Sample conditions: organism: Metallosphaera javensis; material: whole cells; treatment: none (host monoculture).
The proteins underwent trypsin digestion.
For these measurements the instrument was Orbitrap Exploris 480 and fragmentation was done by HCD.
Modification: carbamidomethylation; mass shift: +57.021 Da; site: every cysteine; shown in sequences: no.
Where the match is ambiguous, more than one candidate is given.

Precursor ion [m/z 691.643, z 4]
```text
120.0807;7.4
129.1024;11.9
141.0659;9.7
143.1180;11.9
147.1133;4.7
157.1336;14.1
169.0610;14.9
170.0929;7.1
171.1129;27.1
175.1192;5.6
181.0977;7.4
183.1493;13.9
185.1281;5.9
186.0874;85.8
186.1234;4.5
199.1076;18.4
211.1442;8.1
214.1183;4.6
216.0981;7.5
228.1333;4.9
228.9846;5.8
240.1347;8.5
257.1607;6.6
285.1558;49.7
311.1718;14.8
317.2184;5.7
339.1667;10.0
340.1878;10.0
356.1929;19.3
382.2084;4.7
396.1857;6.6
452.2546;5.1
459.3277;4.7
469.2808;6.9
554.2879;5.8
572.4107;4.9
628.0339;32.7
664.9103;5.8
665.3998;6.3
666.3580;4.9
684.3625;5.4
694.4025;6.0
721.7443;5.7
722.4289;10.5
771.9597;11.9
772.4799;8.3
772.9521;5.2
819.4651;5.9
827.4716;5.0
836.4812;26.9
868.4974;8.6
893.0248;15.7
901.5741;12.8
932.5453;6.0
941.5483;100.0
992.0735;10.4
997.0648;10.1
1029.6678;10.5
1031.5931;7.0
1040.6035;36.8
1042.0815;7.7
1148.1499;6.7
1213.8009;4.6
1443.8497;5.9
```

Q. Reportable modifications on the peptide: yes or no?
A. Yes, modified as follows: methylation on K24.

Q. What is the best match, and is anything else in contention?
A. ANVALGGTPTPLEVDDALKETVLK[Methyl]AVK, strong, 90%

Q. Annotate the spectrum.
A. [(941.55, "y17²⁺"), (186.09, "b2"), (285.16, "b3"), (1040.60, "y19²⁺"), (628.03, "y17³⁺"), (171.11, "int(VA)"), (836.48, "y15²⁺"), (356.19, "b4"), (199.11, "int(TP)"), (893.02, "y16²⁺"), (169.06, "b2-NH3"), (157.13, "int(AL-CO)"), (183.15, "int(PL-CO)"), (901.57, "y8"), (129.10, "y1-H2O"), (771.96, "y14²⁺"), (143.12, "int(VA-CO)"), (1029.67, "y9"), (722.43, "y13²⁺"), (992.07, "y18²⁺"), (339.17, "b4-NH3"), (340.19, "int(PLE)"), (211.14, "int(PL)"), (216.10, "int(GGT)"), (181.10, "int(TP-H2O)"), (1031.59, "y19-H2O²⁺"), (469.28, "b5"), (1148.15, "y22²⁺"), (257.16, "a3"), (932.55, "y17-H2O²⁺"), (1443.85, "y13"), (185.13, "int(AL)"), (664.91, "y12²⁺"), (317.22, "y3"), (684.36, "b8"), (452.25, "b5-NH3"), (827.47, "y15-H2O²⁺"), (666.36, "b8-H2O"), (228.13, "int(LGG)"), (572.41, "y5"), (147.11, "y1"), (459.33, "y4"), (1213.80, "y11"), (214.12, "int(NV)"), (186.12, "int(NV-CO)")]

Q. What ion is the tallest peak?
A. It is y17²⁺ at m/z 941.5483: the last 17 residues (PLEVDDALKETVLKAVK), charge 2+.

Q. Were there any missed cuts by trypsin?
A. Yes, 1: after K19.